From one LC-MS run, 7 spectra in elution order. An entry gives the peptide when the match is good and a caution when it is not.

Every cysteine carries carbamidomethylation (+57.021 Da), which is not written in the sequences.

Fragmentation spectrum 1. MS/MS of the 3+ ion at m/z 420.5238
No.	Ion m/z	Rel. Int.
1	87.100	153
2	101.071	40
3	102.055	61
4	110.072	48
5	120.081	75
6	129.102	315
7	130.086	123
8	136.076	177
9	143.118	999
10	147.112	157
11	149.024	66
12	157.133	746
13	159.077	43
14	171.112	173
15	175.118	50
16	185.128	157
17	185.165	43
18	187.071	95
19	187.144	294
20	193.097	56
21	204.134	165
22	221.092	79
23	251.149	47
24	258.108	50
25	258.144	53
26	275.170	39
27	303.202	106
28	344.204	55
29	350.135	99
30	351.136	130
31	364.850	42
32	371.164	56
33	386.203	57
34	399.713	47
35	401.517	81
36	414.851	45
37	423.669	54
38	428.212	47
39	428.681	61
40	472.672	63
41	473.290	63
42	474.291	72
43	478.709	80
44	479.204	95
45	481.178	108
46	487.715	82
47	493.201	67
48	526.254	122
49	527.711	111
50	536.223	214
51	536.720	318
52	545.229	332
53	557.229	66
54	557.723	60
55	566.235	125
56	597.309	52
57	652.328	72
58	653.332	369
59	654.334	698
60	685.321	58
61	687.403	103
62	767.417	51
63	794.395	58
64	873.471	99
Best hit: GLDAAFKDEQK plus a calcium ion in place of two protons (+37.947 Da), site not determined
ID confidence: 90%
Fragment annotation: imm(Q) 101.07; imm(E) 102.06; imm(F) 120.08; y1-H2O 129.10; y1-NH3 130.09; a2 143.12; y1 147.11; b2 171.11; int. DAA 258.11; a3 258.14; y2 275.17; y3-H2O 386.20; y10(3+) 401.52; precursor-NH3(3+) 414.85; b5 428.21; b8(2+) 428.68; y8-H2O(2+) 478.71; y8-NH3(2+) 479.20; y8(2+) 487.72; b9(2+) 493.20; y9-H2O(2+) 536.22; y9-NH3(2+) 536.72; y9(2+) 545.23; b10(2+) 557.23

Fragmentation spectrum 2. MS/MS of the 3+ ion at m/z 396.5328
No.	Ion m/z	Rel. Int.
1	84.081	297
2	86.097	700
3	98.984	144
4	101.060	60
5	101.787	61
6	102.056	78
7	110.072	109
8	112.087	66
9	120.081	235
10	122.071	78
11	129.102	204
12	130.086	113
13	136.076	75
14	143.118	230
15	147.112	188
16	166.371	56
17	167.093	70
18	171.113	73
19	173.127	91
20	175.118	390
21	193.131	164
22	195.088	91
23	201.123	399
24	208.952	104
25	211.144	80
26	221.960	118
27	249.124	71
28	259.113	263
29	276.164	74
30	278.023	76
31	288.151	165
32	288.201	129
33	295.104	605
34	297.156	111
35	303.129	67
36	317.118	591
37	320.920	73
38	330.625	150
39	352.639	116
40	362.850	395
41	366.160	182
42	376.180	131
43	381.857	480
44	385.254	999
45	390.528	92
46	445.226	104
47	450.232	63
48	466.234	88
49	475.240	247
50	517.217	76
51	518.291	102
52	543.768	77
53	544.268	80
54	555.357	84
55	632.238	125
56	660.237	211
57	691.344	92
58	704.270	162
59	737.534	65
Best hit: THLQDAVPIR with a calcium ion in place of two protons (+37.947 Da); the site is not settled
ID confidence: 90%
Fragment annotation: imm(L/I) 86.10; imm(H) 110.07; imm(R-NH3) 112.09; y1 175.12; y3(2+) 193.13; y2 288.20; b5(2+) 317.12; b6(2+) 352.64; y9(3+) 362.85; y3 385.25; precursor-H2O(3+) 390.53; y8-H2O(2+) 466.23; y8(2+) 475.24; y9(2+) 543.77; y9(2+) iso1 544.27; y5 555.36; b6 704.27

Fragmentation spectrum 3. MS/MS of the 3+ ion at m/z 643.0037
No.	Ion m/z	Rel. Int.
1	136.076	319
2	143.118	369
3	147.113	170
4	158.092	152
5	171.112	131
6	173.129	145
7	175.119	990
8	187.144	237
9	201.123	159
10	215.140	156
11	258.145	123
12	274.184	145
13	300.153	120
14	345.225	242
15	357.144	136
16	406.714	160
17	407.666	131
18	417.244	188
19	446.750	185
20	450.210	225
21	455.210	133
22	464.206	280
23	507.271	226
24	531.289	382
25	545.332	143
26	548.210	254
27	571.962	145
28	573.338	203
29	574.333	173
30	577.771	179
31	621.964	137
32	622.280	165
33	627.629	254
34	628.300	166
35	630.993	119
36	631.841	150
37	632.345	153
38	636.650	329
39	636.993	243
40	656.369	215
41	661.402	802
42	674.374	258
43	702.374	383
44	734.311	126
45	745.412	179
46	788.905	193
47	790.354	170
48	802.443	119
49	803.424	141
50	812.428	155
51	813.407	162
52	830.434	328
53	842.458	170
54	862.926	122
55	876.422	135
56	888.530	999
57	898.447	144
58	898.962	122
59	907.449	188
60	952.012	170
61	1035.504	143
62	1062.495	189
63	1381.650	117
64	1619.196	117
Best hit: IADLLDRDVFAEKLER plus an aluminium ion in place of three protons (+23.958 Da), site not determined
ID confidence: 90%
Fragment annotation: y1-NH3 158.09; y1 175.12; y3 417.24; y7(2+) 446.75; y4 545.33; y10(2+) 631.84; y10(2+) iso1 632.35; precursor-H2O(3+) 636.99; y5-H2O 656.37; y5 674.37; y6 745.41; y13(2+) 802.44; b14-H2O(2+) 803.42; b14(2+) 812.43; y14-H2O(2+) 862.93; y15-H2O(2+) 898.45; y15(2+) 907.45; b9 1035.50

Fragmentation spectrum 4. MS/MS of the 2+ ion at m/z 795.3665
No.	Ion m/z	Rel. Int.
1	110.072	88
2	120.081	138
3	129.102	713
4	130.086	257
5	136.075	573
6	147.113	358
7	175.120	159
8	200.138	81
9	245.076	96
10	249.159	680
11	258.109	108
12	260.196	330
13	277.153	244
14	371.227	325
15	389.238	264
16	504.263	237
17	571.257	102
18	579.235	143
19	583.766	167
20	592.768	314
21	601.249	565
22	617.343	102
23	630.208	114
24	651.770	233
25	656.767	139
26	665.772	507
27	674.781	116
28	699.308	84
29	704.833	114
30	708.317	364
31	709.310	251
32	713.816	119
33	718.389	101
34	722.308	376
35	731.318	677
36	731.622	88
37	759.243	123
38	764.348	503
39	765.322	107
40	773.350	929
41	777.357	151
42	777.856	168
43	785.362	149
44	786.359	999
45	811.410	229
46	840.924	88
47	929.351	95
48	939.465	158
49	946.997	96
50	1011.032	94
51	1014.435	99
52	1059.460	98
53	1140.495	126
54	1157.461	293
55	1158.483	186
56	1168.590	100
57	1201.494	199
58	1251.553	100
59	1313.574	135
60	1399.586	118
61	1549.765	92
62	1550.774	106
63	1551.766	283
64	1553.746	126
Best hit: YLEGEEITIDELK and a calcium ion in place of two protons (+37.947 Da), position not fixed by the fragments
ID confidence: 90%
Fragment annotation: y1-H2O 129.10; y1-NH3 130.09; imm(Y) 136.08; y1 147.11; a2 249.16; y2 260.20; b2 277.15; y3-H2O 371.23; y3 389.24; y4 504.26; y5 617.34; b5 630.21; y12-H2O(2+) 704.83; y6 718.39; b6 759.24; precursor-H2O(2+) 786.36; b10 1201.49; y11 1313.57

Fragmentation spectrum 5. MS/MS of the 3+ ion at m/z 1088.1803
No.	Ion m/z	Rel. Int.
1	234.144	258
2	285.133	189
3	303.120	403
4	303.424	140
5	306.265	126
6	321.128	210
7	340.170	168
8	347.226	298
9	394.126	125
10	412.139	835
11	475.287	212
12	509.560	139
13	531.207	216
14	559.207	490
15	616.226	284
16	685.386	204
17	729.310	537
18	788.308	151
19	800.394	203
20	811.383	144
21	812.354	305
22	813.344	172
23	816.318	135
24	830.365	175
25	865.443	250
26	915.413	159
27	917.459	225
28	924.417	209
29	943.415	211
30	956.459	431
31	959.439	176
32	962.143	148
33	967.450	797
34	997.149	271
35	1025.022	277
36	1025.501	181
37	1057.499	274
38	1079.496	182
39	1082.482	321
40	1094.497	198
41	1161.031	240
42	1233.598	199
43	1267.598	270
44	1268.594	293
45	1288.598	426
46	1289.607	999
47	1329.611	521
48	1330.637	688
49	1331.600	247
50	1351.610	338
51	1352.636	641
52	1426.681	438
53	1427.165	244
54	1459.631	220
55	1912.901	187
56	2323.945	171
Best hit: NCHFGITISAIDPTNPGHTLNDNFEQLSK and a sodium ion in place of a proton (+21.982 Da), position not fixed by the fragments
ID confidence: 40%
Fragment annotation: y2 234.14; int. HF 285.13; y3 347.23; b3-H2O 394.13; b3 412.14; y4 475.29; a4 531.21; b4 559.21; b5 616.23; b6 729.31; y14(2+) 811.38; b7-H2O 812.35; b7-NH3 813.34; b7 830.37; y7 865.44; y17(2+) 967.45; precursor-NH3(3+) 1082.48; y23(2+) 1267.60; b12 1329.61; y11 1330.64; y25(2+) 1352.64; b13 1426.68

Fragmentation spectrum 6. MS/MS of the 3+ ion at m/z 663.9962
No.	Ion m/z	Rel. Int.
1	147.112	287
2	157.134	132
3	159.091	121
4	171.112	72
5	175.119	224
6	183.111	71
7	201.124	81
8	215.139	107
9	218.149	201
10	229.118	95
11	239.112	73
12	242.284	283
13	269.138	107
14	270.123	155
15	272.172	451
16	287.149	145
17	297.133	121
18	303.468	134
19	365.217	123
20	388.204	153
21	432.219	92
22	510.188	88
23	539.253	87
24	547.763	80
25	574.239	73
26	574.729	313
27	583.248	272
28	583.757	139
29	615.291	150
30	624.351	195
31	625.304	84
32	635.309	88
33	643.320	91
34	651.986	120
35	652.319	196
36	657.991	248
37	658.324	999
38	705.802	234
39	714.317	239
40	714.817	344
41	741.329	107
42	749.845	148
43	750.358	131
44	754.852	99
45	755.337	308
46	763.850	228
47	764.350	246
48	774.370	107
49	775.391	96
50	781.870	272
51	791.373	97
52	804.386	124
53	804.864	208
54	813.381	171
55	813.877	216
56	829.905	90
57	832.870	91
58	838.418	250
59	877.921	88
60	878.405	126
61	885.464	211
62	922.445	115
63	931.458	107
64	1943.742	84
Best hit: QWITNAQVADVYVVFAK plus a calcium ion in place of two protons (+37.947 Da), site not determined
ID confidence: 40%
Fragment annotation: y1 147.11; imm(W) 159.09; y3(2+) 183.11; y2-NH3 201.12; y2 218.15; a2 287.15; b2-H2O 297.13; y3 365.22; b5-H2O 625.30; b5 643.32; precursor-H2O(3+) 657.99; precursor-NH3(3+) 658.32; y14(2+) 781.87; y15-NH3(2+) 829.91; y15(2+) 838.42; y16-H2O(2+) 922.45; y16(2+) 931.46

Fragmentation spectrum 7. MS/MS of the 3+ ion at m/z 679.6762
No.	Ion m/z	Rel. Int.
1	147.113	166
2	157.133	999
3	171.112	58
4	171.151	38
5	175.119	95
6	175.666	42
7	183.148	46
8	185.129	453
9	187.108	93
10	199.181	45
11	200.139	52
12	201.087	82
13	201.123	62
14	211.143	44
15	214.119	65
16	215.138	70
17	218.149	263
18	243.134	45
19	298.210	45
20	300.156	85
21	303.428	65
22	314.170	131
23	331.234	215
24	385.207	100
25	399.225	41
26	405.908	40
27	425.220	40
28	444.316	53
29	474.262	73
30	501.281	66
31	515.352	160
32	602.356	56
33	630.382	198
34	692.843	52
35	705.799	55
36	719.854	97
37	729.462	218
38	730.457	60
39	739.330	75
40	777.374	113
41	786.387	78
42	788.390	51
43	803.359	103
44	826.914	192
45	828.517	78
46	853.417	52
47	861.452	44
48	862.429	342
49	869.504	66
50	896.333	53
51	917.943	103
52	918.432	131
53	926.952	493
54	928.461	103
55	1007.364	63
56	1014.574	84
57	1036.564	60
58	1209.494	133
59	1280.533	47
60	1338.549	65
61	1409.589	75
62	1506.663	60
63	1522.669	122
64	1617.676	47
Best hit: AIEAVDECLGEVVDAIIAK plus a sodium ion in place of a proton (+21.982 Da), site not determined
ID confidence: 90%
Fragment annotation: y1 147.11; a2 157.13; int. AV 171.11; b2 185.13; y2-H2O 200.14; int. EA 201.09; y2-NH3 201.12; int. IE-CO 215.14; y2 218.15; int. IE 243.13; int. AII 298.21; int. EAV 300.16; b3 314.17; y3 331.23; b4 385.21; int. LGEV 399.23; y4 444.32; y5 515.35; y6 630.38; y13(2+) 719.85; y14(2+) 777.37; y15(2+) 826.91; y8 828.52; y16-H2O(2+) 853.42; y16(2+) 862.43; y17-H2O(2+) 917.94; y17-NH3(2+) 918.43; y17(2+) 926.95; y10 1014.57; b11 1209.49; b14 1522.67

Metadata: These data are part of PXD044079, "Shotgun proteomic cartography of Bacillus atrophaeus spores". This one is from Bacillus atrophaeus ATCC 9372. Sample conditions: strain: ATCC 9372; material: spores; extract: SDS-PAGE single band, trypsin digest. Protease for the digest: trypsin. Note that the instrument was Q Exactive HF.